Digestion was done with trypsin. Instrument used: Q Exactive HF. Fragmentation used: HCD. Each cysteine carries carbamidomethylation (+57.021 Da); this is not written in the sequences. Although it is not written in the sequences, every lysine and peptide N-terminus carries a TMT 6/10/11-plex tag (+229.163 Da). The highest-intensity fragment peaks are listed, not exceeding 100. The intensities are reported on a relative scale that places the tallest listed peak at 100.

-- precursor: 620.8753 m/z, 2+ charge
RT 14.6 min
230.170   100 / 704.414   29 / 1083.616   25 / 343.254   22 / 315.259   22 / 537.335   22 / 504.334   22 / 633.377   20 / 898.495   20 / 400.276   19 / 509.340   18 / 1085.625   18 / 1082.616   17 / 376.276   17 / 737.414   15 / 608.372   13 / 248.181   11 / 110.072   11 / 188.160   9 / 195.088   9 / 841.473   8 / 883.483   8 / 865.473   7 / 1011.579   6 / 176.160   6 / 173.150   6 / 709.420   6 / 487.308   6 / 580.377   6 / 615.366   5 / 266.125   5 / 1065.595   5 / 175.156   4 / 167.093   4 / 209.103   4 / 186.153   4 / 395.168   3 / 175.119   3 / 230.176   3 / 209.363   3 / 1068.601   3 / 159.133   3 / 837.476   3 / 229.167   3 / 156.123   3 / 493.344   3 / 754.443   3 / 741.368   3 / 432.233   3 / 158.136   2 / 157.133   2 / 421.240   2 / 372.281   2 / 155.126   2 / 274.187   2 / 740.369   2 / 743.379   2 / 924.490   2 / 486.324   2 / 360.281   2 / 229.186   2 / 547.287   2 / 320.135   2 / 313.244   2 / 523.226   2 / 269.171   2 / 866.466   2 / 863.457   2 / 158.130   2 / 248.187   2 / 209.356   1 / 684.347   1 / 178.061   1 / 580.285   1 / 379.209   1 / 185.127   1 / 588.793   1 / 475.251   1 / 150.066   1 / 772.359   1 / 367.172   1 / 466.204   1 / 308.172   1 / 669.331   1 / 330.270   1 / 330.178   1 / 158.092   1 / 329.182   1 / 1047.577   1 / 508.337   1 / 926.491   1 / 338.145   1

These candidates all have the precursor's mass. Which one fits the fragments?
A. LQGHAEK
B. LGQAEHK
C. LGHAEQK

C.

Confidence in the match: 99%
Explained peaks: 230.170 = intact tag | 704.414 = y(4) | 343.254 = b(1) | 315.259 = a(1) | 537.335 = b(3) | 504.334 = y(2) | 633.377 = y(3) | 898.495 = y(6) | 400.276 = b(2) | 509.340 = a(3) | 376.276 = y(1) | 737.414 = b(5) | 608.372 = b(4) | 110.072 = immonium H | 195.088 = GH internal | 841.473 = y(5) | 865.473 = b(6) | 709.420 = a(5) | 487.308 = y(2)-NH3 | 580.377 = a(4) | 615.366 = y(3)-H2O | 266.125 = GHA internal | 167.093 = GH-CO internal | 209.103 = HA internal | 395.168 = GHAE internal | 837.476 = a(6) | 421.240 = y(5)++ | 372.281 = a(2) | 486.324 = y(2)-H2O | 320.135 = HAE-H2O internal | 466.204 = HAEQ internal | 338.145 = HAE internal